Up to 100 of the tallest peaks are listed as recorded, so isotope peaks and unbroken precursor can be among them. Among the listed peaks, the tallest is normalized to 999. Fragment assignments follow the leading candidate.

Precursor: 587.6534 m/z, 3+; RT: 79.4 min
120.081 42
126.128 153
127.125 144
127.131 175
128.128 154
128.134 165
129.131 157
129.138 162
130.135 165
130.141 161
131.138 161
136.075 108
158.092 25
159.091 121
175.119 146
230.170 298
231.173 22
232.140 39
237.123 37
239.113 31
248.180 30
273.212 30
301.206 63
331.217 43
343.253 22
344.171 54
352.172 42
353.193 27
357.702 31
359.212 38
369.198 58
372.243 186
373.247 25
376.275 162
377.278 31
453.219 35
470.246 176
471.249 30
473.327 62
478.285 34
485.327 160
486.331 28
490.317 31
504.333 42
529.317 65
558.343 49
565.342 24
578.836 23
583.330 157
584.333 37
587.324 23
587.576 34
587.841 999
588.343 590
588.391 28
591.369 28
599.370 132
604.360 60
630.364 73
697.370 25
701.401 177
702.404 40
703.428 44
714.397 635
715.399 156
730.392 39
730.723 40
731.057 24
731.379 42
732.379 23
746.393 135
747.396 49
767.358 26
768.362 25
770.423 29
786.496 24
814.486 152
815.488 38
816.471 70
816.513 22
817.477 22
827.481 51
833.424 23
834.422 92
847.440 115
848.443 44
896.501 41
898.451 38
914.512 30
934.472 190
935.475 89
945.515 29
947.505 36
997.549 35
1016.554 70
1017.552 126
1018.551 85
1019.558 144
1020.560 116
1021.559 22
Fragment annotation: reporter ion (126.128), reporter ion (127.125), reporter ion (127.131), reporter ion (128.128), reporter ion (128.134), reporter ion (129.131), reporter ion (129.138), reporter ion (130.135), reporter ion (130.141), reporter ion (131.138), Imm-Y (136.075), y1-NH3 (158.092), y1 (175.119), tag ion (230.170), tag ion 13C (231.173), y2 (232.140), internal TH (239.113), a1 (273.212), b1 (301.206), y3-NH3 (352.172), y3 (369.198), b2 (372.243), b2 13C (373.247), y4-NH3 (453.219), y4 (470.246), y4 13C (471.249), b3 (485.327), b3 13C (486.331), y5 (583.330), y5 13C (584.333), b4 (599.370), b5-NH3 (697.370), b5 (714.397), b5 13C (715.399), y6 (746.393), y6 13C (747.396), b6 (827.481), y7 (847.440), y7 13C (848.443), b7-H2O (896.501), b7 (914.512), y8 (934.472), y8 13C (935.475), b8-H2O (997.549)
Peptide call: (+229.16)-AALNDLSTYITHGR
Est. probability: 0.99
Modifications: a TMT 6/10/11-plex tag on the N-terminus; Chemical formula: C74[13C]4H126N21[15N]O24; Theoretical neutral mass: 1759.9420 Da; Precursor mass error: -2.1 ppm; Intensity explained: 53%; From protein: Widerborst, isoform H (wdb, A0A6F7R657); Residues the ladder does not order: none

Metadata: Species sampled: Drosophila melanogaster. The proteins had been digested by trypsin. The mass spectrometer used was Orbitrap Fusion, with HCD as the fragmentation method.